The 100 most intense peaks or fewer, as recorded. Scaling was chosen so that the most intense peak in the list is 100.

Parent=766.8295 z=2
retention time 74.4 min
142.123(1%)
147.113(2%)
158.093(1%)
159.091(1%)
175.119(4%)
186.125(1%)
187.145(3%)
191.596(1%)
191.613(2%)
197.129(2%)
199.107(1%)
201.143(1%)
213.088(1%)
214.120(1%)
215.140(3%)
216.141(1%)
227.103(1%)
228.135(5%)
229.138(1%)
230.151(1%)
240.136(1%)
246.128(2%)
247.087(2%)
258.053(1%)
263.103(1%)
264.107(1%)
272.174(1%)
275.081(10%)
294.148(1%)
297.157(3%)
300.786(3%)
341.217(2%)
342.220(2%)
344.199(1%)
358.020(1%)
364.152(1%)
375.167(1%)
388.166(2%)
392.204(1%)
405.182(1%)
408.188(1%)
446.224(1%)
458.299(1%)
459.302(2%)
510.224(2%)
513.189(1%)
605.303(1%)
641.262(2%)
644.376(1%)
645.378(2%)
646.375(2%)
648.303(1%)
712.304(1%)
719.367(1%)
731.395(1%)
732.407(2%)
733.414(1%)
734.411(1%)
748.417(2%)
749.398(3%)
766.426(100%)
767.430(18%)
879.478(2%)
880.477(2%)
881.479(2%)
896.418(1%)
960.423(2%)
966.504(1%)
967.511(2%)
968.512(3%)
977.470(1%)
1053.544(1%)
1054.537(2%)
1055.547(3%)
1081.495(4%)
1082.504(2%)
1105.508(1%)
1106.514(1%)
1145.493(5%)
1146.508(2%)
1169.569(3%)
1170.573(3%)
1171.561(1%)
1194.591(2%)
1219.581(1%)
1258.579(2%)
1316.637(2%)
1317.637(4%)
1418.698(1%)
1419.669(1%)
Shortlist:
1. NC[Carbamidomethyl]IGQTFAMSEM[Oxidation]K | very strong
Elemental formula: C62H101N17O22S3
Precursor error: -1.6 ppm
Order not fixed by the main ion series: N1-C2, G4-Q5, T6-F7, S10-E11
Peak identities: y1 (147.113) | y2-CH4SO (230.151) | a2 (247.087) | b2-NH3 (258.053) | b2 (275.081) | y2 (294.148) | b3 (388.166) | y3-H2O (405.182) | y4-CH4SO (446.224) | y4 (510.224) | y5 (641.262) | y6-CH4SO (648.303) | y6 (712.304) | y8-CH4SO (896.418) | y8 (960.423) | y10-CH4SO (1081.495) | y10-CH4SO M+1 (1082.504) | y10 (1145.493) | y11 (1258.579)

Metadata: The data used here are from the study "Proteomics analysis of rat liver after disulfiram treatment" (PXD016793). The sample under study is from Rattus norvegicus. The study asks how long-term dietary disulfiram changes the liver proteome in relation to its anti-obesity effects. Male Sprague-Dawley rats were fed standard diet alone or supplemented with a low or high dose of disulfiram for 12 weeks (8 per group). Livers were analysed by label-free proteomics. Experimental condition: strain: Sprague-Dawley; material: liver; treatment: none (standard diet alone); dose: 0 mg/kg body weight; medium: standard diet; time: 12 weeks. The proteins underwent trypsin digestion. Precursors were fragmented using HCD; instrument: Q Exactive.